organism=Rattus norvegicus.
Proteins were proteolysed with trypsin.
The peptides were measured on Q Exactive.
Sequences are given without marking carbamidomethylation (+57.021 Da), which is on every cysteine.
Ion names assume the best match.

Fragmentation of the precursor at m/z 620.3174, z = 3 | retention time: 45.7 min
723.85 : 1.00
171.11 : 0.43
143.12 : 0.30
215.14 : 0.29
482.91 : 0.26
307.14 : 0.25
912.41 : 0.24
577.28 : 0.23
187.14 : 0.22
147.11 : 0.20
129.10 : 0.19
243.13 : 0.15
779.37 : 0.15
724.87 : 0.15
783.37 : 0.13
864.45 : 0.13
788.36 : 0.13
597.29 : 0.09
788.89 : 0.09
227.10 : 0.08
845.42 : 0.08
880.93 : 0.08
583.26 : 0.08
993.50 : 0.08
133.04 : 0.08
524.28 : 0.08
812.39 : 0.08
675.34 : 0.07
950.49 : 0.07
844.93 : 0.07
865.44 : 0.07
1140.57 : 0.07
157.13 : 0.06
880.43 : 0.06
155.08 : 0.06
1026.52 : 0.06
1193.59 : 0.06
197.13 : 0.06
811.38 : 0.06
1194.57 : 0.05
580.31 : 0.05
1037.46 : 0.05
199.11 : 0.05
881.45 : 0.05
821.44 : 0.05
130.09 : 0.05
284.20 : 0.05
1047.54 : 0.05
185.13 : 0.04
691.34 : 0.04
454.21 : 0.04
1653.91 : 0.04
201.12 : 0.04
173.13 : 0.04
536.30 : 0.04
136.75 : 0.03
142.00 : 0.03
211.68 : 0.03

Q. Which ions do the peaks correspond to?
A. 147.11 y1, 307.14 y2, 454.21 y3, 583.26 y4, 811.38 y6, 597.29 y9++, 675.34 y11++, 723.85 y12++, 788.36 y13++, 844.93 y14++, 880.43 y15++, 171.11 b2, 284.20 b3, 129.10 y1-H2O, 130.09 y1-NH3, 779.37 y13-H2O++, 143.12 a2, 155.08 PG internal, 157.13 AI-CO internal, 185.13 AI internal, 197.13 VP internal, 199.11 EP-CO internal, 215.14 IE-CO internal, 227.10 EP internal, 243.13 IE internal, 133.04 Imm-C(cam), 880.93 y15++ iso1

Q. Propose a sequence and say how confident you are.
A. {"VAIEPGVPREIDEFCK": "99%"}